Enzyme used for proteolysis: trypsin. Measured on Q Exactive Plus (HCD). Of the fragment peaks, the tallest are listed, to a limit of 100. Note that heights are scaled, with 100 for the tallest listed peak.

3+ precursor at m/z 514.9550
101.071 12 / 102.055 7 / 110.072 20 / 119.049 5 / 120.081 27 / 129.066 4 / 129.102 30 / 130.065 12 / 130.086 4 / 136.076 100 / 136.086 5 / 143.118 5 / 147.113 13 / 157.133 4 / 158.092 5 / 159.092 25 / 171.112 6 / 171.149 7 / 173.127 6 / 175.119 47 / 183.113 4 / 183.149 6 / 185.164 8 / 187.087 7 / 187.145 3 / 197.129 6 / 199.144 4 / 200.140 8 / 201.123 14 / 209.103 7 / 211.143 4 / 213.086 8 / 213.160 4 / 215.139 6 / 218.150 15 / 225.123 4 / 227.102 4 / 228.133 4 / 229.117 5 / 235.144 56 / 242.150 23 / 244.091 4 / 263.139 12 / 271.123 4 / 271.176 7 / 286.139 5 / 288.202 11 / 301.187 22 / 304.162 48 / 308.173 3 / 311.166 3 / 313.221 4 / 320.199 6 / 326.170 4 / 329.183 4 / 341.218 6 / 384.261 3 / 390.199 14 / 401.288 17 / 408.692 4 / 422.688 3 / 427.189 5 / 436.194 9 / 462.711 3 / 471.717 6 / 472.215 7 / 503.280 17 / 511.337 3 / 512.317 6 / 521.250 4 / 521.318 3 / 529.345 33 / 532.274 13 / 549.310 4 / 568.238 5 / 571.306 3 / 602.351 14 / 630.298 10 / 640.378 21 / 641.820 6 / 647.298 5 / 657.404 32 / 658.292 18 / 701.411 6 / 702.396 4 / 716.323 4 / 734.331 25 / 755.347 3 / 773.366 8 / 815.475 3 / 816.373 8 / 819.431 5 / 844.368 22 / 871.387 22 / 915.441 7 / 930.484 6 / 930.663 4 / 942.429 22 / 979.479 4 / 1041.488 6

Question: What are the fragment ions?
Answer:
* 175.119 = y1 +R
* 288.202 = y2 +L
* 401.288 = y3 +L
* 529.345 = y4 +Q
* 657.404 = y5 +Q
* 200.140 = b2 +AK
* 329.183 = b3 +E
* 571.306 = b5 +LE
* 773.366 = b7 +DS
* 158.092 = y1-17
* 271.176 = y2-17
* 384.261 = y3-17
* 511.337 = y4-18
* 512.317 = y4-17
* 640.378 = y5-17
* 183.113 = b2-17
* 311.166 = b3-18
* 755.347 = b7-18
* 301.187 = a3
* 101.071 = immonium Q
* 102.055 = immonium E

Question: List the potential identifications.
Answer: AKELEDSLQQLLR
Estimated confidence: high

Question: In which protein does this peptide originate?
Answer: Nesprin-2 (SYNE2, Q8WXH0), residues 1935 to 1947.

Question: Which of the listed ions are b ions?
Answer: b2, b3, b5 and b7.